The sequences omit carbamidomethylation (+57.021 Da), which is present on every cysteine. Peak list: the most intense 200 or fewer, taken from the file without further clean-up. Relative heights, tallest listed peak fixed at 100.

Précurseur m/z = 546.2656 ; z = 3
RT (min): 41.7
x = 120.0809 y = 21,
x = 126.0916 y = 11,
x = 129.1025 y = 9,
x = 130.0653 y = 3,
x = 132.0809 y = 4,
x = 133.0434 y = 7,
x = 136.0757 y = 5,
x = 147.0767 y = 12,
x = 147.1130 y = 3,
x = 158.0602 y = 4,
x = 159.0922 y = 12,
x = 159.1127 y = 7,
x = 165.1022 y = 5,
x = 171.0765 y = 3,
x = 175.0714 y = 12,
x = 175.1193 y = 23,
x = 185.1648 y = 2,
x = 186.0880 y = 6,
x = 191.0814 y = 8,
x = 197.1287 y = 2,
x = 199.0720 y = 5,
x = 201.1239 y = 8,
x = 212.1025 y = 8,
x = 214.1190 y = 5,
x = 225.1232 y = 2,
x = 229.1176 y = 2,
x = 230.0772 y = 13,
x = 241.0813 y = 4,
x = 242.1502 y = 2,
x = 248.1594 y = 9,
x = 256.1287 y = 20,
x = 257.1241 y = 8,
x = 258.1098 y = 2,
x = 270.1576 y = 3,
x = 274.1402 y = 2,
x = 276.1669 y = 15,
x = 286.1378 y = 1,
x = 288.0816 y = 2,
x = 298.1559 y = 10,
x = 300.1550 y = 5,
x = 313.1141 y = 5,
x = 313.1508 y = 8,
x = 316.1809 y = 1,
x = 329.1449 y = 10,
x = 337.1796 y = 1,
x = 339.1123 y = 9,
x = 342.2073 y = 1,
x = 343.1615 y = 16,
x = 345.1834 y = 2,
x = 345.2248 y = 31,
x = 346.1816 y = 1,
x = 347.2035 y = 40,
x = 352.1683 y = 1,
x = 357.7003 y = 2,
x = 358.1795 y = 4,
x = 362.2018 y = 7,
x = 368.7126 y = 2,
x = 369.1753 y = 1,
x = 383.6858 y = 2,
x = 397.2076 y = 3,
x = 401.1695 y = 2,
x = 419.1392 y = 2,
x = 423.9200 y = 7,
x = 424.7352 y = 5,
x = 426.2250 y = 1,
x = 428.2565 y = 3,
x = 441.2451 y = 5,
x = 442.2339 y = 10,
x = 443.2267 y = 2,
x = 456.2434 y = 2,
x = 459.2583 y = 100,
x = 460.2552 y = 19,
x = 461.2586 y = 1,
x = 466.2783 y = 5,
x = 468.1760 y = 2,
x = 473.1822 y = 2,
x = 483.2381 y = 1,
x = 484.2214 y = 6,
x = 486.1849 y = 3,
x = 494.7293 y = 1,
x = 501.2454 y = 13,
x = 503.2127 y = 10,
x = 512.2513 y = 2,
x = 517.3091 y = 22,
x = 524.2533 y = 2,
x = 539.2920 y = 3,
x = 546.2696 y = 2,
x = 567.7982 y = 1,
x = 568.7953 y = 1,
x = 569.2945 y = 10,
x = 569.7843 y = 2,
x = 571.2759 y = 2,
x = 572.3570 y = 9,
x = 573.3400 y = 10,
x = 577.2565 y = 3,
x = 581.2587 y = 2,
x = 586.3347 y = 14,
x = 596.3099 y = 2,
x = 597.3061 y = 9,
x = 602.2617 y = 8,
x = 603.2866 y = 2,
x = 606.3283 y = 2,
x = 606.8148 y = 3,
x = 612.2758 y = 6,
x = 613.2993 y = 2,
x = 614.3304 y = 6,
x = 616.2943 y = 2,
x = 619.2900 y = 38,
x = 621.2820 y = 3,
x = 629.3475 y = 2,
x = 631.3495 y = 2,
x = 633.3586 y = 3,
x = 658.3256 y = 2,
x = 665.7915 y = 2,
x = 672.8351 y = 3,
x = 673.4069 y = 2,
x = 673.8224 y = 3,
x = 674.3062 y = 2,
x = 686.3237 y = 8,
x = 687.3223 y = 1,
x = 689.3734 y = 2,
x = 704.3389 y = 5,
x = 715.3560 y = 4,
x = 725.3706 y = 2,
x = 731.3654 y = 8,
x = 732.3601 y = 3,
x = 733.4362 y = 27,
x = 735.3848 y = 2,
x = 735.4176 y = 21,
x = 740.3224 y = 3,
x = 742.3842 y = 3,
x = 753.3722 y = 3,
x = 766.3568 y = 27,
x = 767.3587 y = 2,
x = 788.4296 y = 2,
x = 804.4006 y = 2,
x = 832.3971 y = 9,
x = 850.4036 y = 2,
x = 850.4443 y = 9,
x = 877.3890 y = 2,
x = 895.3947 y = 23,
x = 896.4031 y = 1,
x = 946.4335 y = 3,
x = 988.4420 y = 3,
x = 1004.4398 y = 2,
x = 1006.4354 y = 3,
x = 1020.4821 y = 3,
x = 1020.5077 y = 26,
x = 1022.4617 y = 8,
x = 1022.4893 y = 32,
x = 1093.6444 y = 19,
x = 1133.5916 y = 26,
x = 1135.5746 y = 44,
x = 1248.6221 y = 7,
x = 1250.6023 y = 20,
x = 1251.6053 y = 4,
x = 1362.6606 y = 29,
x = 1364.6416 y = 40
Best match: WKGEIQEFCPNTK
Conf.: 0.99
Modifications: only the fixed ones
Molecular formula: C73H109N19O22S
Calculated mass: 1635.7715 Da
Error: +2.1 ppm
Bond coverage: 9 of 12
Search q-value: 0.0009
Precursor neutral mass: 1635.775 Da
Ions assigned: y4 459.2583, y5 619.2900, y6 766.3568, y7 895.3947, imm(F) 120.0809, a5 586.3347, b4 501.2454, imm(W) 159.0922, y4-NH3 442.2339, b2-NH3 298.1559, y1-H2O 129.1025, b5-NH3 597.3061, y2 248.1594, internal PNT 313.1508, y5-NH3 602.2617, b11-H2O^2+ 686.3237, imm(C(cam)) 133.0434, y3 362.2018, b4-NH3 484.2214, b5 614.3304, internal GEI 300.1550, y4-H2O 441.2451, y8-NH3 1006.4354, y1 147.1130, b6 742.3842, b6-NH3 725.3706, b5-H2O 596.3099, y7-H2O 877.3890, y6^2+ 383.6858, y6 isotope 767.3587, b9-NH3^2+ 581.2587, internal CPNT 473.1822, y3-NH3 345.1834, b4-H2O 483.2381, y7 isotope 896.4031

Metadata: Species in the dataset: Homo sapiens and Mus musculus. Digestion was done with trypsin. Recorded on Q Exactive.